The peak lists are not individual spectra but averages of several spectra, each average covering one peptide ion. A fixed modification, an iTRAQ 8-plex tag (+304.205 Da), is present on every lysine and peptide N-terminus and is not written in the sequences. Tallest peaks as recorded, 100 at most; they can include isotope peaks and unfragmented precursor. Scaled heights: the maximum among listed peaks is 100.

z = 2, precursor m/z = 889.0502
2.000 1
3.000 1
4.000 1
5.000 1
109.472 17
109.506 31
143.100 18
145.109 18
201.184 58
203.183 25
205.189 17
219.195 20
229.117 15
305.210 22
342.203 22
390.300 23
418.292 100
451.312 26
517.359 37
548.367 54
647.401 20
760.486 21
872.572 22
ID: LVELIVEEPK
Match confidence: 99%
Other contenders: n/a
Explained intensity: 57% | Bond coverage: 5 of 9 | Protein match: ATP sulfurylase 1, chloroplastic (APS1, Q9LIK9) | Position in protein: 58-67 | Organism: Arabidopsis thaliana | Residues whose order the peaks leave open: E3-I5, V6-E8
Matched peaks: 451.312 y1; 548.367 y2; 418.292 b1; 517.359 b2; 872.572 b5; 390.300 a1; 229.117 internal-VE; 342.203 internal-VEL; 305.210 whole tag

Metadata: Sample species: Arabidopsis thaliana. Note that fragmentation was by HCD.